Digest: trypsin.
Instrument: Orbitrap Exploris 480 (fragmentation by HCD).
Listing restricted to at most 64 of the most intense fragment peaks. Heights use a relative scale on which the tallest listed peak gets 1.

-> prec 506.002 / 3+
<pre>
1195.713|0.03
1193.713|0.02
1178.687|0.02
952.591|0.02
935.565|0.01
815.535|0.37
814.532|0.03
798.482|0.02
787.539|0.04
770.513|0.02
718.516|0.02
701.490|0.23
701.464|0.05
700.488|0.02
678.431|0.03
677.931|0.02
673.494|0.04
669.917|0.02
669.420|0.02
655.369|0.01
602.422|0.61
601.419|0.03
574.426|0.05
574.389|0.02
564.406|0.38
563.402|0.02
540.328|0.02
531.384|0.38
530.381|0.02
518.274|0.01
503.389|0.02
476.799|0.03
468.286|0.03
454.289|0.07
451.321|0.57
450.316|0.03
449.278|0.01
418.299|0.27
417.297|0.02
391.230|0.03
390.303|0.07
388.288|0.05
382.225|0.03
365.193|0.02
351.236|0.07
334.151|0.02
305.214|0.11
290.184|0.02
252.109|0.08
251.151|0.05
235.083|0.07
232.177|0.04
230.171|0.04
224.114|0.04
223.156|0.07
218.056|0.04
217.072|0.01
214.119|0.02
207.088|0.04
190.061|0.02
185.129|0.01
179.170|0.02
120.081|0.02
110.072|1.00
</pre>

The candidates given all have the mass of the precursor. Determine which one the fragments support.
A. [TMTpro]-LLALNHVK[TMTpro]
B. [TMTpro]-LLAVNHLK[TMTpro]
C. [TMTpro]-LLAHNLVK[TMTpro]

Choose B, [TMTpro]-LLAVNHLK[TMTpro]. b and y ions with a match: 4 for A, 11 for B and 4 for C.

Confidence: confident, 99%
Annotation: 110.07 = imm. H, 185.13 = LA internal, 214.12 = VN internal, 223.16 = HL-CO internal, 224.11 = NH-CO internal, 251.15 = HL internal, 252.11 = NH internal, 305.21 = cleaved tag, 351.24 = y3^2+, 365.19 = NHL internal, 390.30 = a1, 418.30 = b1, 449.28 = y5-NH3^2+, 451.32 = y1, 468.29 = b6-NH3^2+, 476.80 = b6^2+, 503.39 = a2, 531.38 = b2, 564.41 = y2, 574.43 = a3, 602.42 = b3, 673.49 = a4, 701.46 = y3, 701.49 = b4, 787.54 = a5, 798.48 = y4-NH3, 815.54 = b5, 935.57 = b6-NH3, 952.59 = b6